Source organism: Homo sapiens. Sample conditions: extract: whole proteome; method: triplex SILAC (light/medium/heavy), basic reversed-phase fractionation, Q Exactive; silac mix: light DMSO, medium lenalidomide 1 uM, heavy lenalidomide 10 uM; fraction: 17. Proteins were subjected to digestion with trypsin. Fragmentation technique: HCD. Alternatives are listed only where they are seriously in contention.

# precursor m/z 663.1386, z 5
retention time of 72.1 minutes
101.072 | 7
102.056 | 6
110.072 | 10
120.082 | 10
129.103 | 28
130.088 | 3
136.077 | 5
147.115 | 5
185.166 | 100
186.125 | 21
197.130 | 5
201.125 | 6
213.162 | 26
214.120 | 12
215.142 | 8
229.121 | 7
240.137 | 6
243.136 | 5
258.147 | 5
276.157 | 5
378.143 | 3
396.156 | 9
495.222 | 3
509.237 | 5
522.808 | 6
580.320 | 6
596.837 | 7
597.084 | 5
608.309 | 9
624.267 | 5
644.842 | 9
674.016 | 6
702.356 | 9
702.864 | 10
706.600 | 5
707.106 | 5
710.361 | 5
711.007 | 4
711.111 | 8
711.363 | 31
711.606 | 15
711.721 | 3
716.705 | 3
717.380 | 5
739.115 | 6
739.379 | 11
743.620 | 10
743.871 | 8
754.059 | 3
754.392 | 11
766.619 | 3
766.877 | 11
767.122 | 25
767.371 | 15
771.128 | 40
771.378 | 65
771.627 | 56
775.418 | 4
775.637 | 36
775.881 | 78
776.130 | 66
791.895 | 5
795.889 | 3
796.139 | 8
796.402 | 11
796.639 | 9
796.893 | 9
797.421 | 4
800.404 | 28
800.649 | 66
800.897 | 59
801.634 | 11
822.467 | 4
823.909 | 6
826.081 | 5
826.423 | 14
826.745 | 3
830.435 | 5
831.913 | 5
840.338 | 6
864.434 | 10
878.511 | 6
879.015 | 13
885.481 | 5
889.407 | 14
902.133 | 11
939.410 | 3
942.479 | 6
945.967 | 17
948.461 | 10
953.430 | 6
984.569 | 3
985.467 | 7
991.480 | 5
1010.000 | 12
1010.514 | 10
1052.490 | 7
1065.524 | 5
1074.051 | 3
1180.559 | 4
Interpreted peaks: a(2) (185.166) | b(12)^2 (711.363) | y(1)-H2O (129.103) | b(2) (213.162) | y(15)^2 (945.967) | y(14)^2 (889.407) | y(20)^3 iso1 (826.423) | y(16)^2 (1010.000) | y(22)^3 (902.133) | y(21)^3 (864.434) | b(12)-NH3^2 (702.864) | imm. H (110.072) | y(10)^2 (644.842) | b(5) (608.309) | y(11)^2 (702.356) | int. EEH (396.156) | b(9) (1052.490) | imm. Q (101.072) | y(9)^2 (580.320) | y(8)^2 (522.808) | imm. E (102.056) | y(1) (147.115) | y(20)^3 (826.081) | y(2) (276.157) | y(2)-H2O (258.147) | y(13)^2 (831.913) | y(17)-NH3^2 (1065.524) | int. EEHL (509.237) | y(1)-NH3 (130.088) | int. EEH-H2O (378.143) | y(17)^2 (1074.051) | y(18)^3 (754.059) | int. VEEH (495.222)
Proposed peptides:
1) LVEEHLDSEIQKLDQMDEDELERLKEK [very high, 99%]
Molecular formula: C140H231N37O53S | Precursor mass error: +9.9 ppm | Species: Homo sapiens | Observed mass: 3310.657 Da